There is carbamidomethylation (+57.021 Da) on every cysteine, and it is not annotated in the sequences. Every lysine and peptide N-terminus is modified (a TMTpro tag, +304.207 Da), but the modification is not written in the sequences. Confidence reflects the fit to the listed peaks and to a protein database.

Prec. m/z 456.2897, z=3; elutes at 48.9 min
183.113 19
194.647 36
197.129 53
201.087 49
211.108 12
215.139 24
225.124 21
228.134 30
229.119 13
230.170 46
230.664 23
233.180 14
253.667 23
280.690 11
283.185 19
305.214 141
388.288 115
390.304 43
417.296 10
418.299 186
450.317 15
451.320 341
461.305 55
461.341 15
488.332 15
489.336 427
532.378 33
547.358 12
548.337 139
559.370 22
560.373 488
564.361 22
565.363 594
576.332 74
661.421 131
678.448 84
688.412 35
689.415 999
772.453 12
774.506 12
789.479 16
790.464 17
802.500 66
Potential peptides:
* LAAELNK 0.99
PTMs: only the fixed ones
Elemental formula: C49[13C]14H109N11[15N]4O17
Calculated monoisotopic mass: 1365.8477 Da
Mass error: -0.3 ppm
Matched intensity: 85%
Bond coverage: 6 of 6
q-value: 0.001
Neutral mass: 1365.847 Da
Fragment annotation: y1 451.32, y2 565.36, y2^2 283.19, y3 678.45, b1 418.30, b2 489.34, b3 560.37, b4 689.42, b5 802.50, y2-NH3 548.34, y3-NH3 661.42, y4-H2O 789.48, y4-NH3 790.46, a1 390.30, a2 461.34, a3 532.38, a5 774.51, internal AE 201.09, internal LN 228.13, cleaved tag 305.21

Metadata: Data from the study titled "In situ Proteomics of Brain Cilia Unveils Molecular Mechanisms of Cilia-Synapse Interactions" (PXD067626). The material is from Mus musculus. Sample details: extract: streptavidin-enriched biotinylated proteins; fraction: fraction 8. The peptides come from proteins digested with trypsin. These are HCD spectra.